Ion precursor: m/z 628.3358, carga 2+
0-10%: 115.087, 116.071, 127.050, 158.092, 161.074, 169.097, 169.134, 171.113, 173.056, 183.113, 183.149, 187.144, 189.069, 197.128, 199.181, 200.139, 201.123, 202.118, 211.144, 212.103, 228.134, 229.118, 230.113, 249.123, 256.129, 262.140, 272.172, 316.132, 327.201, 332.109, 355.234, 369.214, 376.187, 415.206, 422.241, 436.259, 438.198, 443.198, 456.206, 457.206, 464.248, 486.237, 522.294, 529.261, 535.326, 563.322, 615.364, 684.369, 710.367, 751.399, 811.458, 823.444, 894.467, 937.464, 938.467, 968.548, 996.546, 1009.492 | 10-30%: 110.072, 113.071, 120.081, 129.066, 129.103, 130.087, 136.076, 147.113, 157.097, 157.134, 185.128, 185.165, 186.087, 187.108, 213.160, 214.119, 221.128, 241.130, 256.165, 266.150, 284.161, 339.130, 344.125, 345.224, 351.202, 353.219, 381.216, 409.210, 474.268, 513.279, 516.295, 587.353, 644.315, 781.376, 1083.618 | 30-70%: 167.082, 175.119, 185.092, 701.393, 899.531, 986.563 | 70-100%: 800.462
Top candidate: GDPSVVNIEGLR
Chance of being right: 99%
PTMs: none | Chemical formula: C53H90N16O19 | Calculated monoisotopic mass: 1254.6568 Da | Precursor mass error: +0.2 ppm | Bonds covered: 9 of 11 | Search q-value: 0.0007 | Protein: LOW QUALITY PROTEIN: unextended protein (LOC118278727, A0A9R0E5W7) | Residues: 264-275 | Taxon: Spodoptera frugiperda | Stretches of unproven order: G1-D2, G10-L11
Peak assignments: {"158.092": "y1-NH3", "173.056": "b2", "175.119": "y1", "266.150": "int(PSV-H2O)", "284.161": "int(PSV)", "327.201": "int(VNI)", "339.130": "b4-H2O", "345.224": "y3", "351.202": "y6(2+)", "438.198": "b5-H2O", "456.206": "b5", "474.268": "y4", "587.353": "y5", "684.369": "y6-NH3", "701.393": "y6", "800.462": "y7", "899.531": "y8", "968.548": "y9-H2O", "986.563": "y9", "1083.618": "y10"}

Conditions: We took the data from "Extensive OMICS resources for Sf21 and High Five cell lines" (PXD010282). The study covers Spodoptera frugiperda and Trichoplusia ni. Experimental condition: strain: Sf21; material: cells; extract: tryptic peptides, high pH reversed-phase prefractionated; method: MaxQuant Andromeda peak list, HCD FTMS. The enzyme used for digestion was trypsin. Fragment peaks have been charge-reduced to 1+ wherever their charge could be determined.